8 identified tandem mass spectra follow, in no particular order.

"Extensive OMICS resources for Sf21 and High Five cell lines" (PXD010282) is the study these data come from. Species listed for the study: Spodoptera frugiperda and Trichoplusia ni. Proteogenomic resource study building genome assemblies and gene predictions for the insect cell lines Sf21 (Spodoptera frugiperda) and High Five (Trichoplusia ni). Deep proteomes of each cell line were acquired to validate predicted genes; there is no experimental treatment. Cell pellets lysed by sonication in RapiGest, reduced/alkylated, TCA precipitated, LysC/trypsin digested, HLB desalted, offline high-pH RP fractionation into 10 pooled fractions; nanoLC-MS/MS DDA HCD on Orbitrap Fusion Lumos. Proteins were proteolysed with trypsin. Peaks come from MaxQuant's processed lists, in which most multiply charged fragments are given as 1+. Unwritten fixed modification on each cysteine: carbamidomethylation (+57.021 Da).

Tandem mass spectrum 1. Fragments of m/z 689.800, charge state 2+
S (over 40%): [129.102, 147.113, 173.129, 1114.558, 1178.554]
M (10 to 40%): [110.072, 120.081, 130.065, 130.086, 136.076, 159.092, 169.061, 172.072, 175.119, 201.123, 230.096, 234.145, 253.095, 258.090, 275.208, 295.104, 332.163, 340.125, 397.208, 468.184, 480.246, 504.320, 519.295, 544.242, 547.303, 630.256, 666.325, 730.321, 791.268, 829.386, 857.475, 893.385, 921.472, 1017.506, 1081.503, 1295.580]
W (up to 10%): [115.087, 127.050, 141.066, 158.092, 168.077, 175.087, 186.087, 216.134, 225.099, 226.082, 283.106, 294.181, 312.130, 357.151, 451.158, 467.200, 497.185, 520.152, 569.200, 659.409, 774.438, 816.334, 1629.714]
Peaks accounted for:
y1 +K 147.113
y2 +S 234.145
y3 +Y 397.208
y4 +M[+15.9949] 544.242
y5 +W 730.321
y6 +Y 893.385
b2 +QG 186.087
b4 +GN 357.151
y1-H2O 129.102
y1-NH3 130.086
y2-H2O 216.134
y4-CH4SO 480.246
y5-CH4SO 666.325
y6-CH4SO 829.386
b2-H2O 168.077
b2-NH3 169.061
b3-H2O 225.099
b3-NH3 226.082
b4-NH3 340.125
b5-H2O 467.200
b5-NH3 468.184
b7-H2O 816.334
a2 158.092
int(YWM[+15.9949]) 497.185
imm(Y) 136.076
imm(W) 159.092
Peptide candidates:
1. QGGNQYWM[+15.9949]YSK selected as M+1 [very high]
Molecular formula: C61H84N16O19S; Matched intensity: 42%; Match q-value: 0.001

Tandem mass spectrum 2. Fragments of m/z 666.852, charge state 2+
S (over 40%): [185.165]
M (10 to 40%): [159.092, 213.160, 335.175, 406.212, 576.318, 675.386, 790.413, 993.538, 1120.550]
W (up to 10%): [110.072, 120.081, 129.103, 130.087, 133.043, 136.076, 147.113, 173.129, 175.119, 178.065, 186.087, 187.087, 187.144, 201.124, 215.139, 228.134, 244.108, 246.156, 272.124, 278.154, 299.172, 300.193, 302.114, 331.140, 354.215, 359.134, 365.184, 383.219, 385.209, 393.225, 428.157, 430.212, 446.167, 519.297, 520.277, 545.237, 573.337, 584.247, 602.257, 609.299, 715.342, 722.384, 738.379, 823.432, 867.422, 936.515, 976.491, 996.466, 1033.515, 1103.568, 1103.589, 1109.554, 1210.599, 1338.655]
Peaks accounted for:
y1 +K 147.113
y2 +M 278.154
y3 +G 335.175
y4 +A 406.212
y5 +I 519.297
y6 +G 576.318
y7 +V 675.386
y8 +D 790.413
y9 +W 976.491
y10 +G 1033.515
y11 +S 1120.550
b2 +VI 213.160
b3 +S 300.193
y1-H2O 129.103
y1-NH3 130.087
a2 185.165
int(IS-CO) 173.129
int(IS) 201.124
int(GW) 244.108
int(DVG) 272.124
int(GIAG) 299.172
int(WD) 302.114
int(SGW) 331.140
int(GWD) 359.134
int(DVGI) 385.209
int(SGWD) 446.167
imm(W) 159.092
Peptide candidates:
1. VISGWDVGIAGMK [very high]
Molecular formula: C60H97N15O17S; Matched intensity: 71%; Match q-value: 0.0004; Cleavage: one end was not made by the enzyme

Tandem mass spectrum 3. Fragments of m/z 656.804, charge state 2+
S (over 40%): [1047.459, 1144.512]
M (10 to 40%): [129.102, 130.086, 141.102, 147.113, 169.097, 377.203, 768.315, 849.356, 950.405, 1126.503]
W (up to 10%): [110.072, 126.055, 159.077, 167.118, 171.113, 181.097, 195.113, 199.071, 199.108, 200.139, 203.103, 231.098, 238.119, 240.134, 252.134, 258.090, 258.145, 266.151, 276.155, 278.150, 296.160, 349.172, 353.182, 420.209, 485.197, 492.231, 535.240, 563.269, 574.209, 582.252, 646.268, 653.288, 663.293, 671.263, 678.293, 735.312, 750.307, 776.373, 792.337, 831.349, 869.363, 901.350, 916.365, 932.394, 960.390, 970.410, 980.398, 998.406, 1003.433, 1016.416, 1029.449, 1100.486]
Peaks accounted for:
y1 +K 147.113
y2 +E 276.155
y3 +T 377.203
y4 +D 492.231
y5 +A 563.269
y6 +D 678.293
y7 +G 735.312
y8 +G 792.337
y9 +G 849.356
y10 +T 950.405
y11 +P 1047.459
y12 +P 1144.512
b2 +PA 169.097
b3 +P 266.151
y1-H2O 129.102
y1-NH3 130.086
y2-H2O 258.145
y9-H2O 831.349
y10-H2O 932.394
y11-H2O 1029.449
y12-H2O 1126.503
a2 141.102
int(TG) 159.077
int(PP-CO) 167.118
int(PT-CO) 171.113
int(PT-H2O) 181.097
int(PP) 195.113
int(PT) 199.108
int(TE-CO) 203.103
int(TE) 231.098
int(PPT-H2O) 278.150
int(PPT) 296.160
int(PPTG) 353.182
int(PTGGGD) 485.197
Peptide candidates:
1. PAPPTGGGDADTEK [very high]
Molecular formula: C54H85N15O23; Matched intensity: 83%; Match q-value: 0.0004

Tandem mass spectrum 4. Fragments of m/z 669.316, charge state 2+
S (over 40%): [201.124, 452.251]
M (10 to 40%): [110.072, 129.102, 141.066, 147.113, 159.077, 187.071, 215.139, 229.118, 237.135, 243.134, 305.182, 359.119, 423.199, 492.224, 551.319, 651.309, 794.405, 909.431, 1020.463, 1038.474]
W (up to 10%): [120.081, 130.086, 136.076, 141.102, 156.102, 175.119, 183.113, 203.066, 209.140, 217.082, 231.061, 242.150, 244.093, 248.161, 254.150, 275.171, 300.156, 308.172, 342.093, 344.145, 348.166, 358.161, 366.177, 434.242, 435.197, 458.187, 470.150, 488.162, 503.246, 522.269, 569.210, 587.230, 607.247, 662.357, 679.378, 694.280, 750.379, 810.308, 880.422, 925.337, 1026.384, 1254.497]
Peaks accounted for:
y1 +K 147.113
y2 +T 248.161
y3 +G 305.182
y4 +F 452.251
y5 +V 551.319
y6 +Q 679.378
y7 +D 794.405
y8 +D 909.431
y9 +E 1038.474
b2 +AD 187.071
b3 +I 300.156
y1-H2O 129.102
y1-NH3 130.086
y4-H2O 434.242
y6-NH3 662.357
y9-H2O 1020.463
a2 159.077
int(DIE) 358.161
int(DDQ) 359.119
int(DDQV) 458.187
int(EDDQ) 488.162
imm(F) 120.081
Peptide candidates:
1. ADIEDDQVFGTK [very high]
Molecular formula: C57H88N14O23; Matched intensity: 44%; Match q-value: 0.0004

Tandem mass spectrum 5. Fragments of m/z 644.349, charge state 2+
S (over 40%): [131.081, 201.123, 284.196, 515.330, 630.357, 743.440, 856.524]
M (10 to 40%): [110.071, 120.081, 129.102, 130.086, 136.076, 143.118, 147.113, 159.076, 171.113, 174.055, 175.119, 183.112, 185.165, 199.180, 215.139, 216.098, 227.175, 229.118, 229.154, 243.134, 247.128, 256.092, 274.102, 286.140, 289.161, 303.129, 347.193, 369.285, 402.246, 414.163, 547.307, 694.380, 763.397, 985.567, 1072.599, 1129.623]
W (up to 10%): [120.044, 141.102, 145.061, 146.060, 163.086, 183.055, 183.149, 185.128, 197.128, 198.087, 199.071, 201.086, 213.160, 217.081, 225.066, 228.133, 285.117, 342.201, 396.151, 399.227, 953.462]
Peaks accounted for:
y1 +R 175.119
y2 +N 289.161
y3 +L 402.246
y4 +L 515.330
y5 +D 630.357
y6 +L 743.440
y7 +I 856.524
y8 +E 985.567
y9 +S 1072.599
y10 +G 1129.623
b2 +SA 159.076
b3 +G 216.098
b4 +S 303.129
b3-H2O 198.087
b4-H2O 285.117
b5-H2O 414.163
a2 131.081
int(GS) 145.061
int(SE-H2O) 199.071
int(IL-CO) 199.180
int(LD-CO) 201.123
int(EI-CO) 215.139
int(SE) 217.081
int(IL) 227.175
int(LN) 228.133
int(LD) 229.118
int(EI) 243.134
int(GSE-H2O) 256.092
int(GSE) 274.102
int(ILD) 342.201
Peptide candidates:
1. SAGSEILDLLNR [very high]
Molecular formula: C54H94N16O20; Matched intensity: 64%; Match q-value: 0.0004; Cleavage: one end was not made by the enzyme

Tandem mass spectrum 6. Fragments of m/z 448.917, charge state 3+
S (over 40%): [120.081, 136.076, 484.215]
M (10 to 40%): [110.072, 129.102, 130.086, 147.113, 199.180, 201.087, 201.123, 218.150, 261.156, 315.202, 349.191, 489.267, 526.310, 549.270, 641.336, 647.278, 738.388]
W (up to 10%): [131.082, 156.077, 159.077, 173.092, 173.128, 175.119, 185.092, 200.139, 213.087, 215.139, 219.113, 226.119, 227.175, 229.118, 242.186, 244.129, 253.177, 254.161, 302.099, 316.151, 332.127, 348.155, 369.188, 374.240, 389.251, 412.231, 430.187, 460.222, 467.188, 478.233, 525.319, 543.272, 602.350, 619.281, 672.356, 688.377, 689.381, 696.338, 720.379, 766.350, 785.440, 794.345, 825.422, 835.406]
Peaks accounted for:
y1 +K 147.113
y2 +N 261.156
y2^2+ 131.082
y3 +L 374.240
y4 +D 489.267
y5 +L 602.350
y6 +S 689.381
b2 +IK 242.186
b5 +N[+0.9840]AD 543.272
y1-H2O 129.102
y1-NH3 130.086
y2-NH3 244.129
y6-NH3 672.356
y7-NH3 785.440
Peptide candidates:
1. IKN[+0.9840]ADISLDLNK [high]
Molecular formula: C58H101N15O21; Matched intensity: 20%; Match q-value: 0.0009

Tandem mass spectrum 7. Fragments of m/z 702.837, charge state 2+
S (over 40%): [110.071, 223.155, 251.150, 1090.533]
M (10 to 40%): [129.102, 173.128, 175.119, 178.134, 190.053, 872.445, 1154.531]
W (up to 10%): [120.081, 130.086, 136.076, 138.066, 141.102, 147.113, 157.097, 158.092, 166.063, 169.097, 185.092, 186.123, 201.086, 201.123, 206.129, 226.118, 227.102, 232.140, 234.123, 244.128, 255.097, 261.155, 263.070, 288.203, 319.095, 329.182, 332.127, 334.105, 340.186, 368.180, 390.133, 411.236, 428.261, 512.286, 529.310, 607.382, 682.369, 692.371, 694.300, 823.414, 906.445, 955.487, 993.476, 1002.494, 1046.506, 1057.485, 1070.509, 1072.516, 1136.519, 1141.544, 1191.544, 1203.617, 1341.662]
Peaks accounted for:
y1 +R 175.119
y2 +G 232.140
y4 +PV 428.261
y5 +T 529.310
y6 +Y 692.371
y7 +M 823.414
y9 +SM[+15.9949] 1057.485
y10 +P 1154.531
b2 +HL 251.150
y1-NH3 158.092
y4-NH3 411.236
y5-NH3 512.286
y8-CH4SO 906.445
y9-CH4SO 993.476
y10-CH4SO 1090.533
y10-H2O 1136.519
y11-CH4SO 1203.617
a2 223.155
int(VG-CO) 129.102
int(VG) 157.097
int(PS) 185.092
int(PSM[+15.9949]) 332.127
imm(H) 110.071
imm(Y) 136.076
Peptide candidates:
1. HLPSM[+15.9949]MYTPVGR [high]
Molecular formula: C61H97N17O17S2; Matched intensity: 68%; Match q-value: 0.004

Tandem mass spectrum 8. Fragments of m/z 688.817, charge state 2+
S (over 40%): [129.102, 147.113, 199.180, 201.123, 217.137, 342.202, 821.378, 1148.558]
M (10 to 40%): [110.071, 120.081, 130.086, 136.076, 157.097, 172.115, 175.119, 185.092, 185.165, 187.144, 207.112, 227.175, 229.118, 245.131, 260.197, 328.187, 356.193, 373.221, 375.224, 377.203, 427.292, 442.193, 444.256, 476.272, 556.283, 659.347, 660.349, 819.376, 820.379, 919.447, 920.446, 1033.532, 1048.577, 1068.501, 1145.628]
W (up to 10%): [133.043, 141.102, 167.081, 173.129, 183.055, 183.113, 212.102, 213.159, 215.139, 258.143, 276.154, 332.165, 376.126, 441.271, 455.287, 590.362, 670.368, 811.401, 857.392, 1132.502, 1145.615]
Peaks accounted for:
y1 +K 147.113
y2 +L 260.197
y3 +D 375.224
y6 +CYI 811.401
y9 +SSM[+15.9949] 1132.502
b2 +ML 245.131
b3 +S 332.165
y1-H2O 129.102
y1-NH3 130.086
y9-CH4SO 1068.501
a2 217.137
imm(C(cam)) 133.043
imm(Y) 136.076
Peptide candidates:
1. MLSSM[+15.9949]CYIDLK [high]
Molecular formula: C58H97N13O19S3; Matched intensity: 23%; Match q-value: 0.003; Cleavage: one end was not made by the enzyme